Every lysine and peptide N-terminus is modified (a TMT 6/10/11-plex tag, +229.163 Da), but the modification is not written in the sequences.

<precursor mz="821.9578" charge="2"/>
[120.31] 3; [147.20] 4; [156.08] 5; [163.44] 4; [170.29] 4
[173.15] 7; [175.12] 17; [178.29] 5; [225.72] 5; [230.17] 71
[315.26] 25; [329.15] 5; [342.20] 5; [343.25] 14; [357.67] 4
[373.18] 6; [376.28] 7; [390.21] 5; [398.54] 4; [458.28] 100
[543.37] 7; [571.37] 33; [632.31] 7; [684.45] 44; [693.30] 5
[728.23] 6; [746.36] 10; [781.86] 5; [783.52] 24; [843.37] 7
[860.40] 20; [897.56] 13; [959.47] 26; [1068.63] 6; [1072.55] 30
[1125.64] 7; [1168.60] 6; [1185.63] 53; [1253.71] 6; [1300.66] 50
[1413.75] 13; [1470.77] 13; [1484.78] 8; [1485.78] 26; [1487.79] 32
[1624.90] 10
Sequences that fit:
- IDILVNNGGQSQR: almost certain
Modified residues: only the fixed ones
Molecular formula: C66[13C]4H120N21[15N]O23
Theoretical neutral mass: 1641.9001 Da
Intensity explained: 77%
Backbone bonds with an ion: 11 of 12
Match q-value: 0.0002
Taxon: Canis lupus
Residues the ladder does not order: S11-Q12
Fragment annotation:
ion	m/z
y1	175.12
tag ion	230.17
a1	315.26
internal DIL	342.20
b1	343.25
y3-17	373.18
y3	390.21
b2	458.28
a3	543.37
b3	571.37
y6	632.31
b4	684.45
y7	746.36
b5	783.52
y8-17	843.37
y8	860.40
b6	897.56
y9	959.47
b8	1068.63
y10	1072.55
b9	1125.64
y11-17	1168.60
y11	1185.63
b10	1253.71
y12	1300.66

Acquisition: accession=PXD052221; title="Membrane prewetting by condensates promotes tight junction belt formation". The sample was prepared from Canis lupus familiaris. Sample conditions: strain: MDCK-II. Proteins were subjected to digestion with trypsin. Data were collected on Orbitrap Fusion Lumos.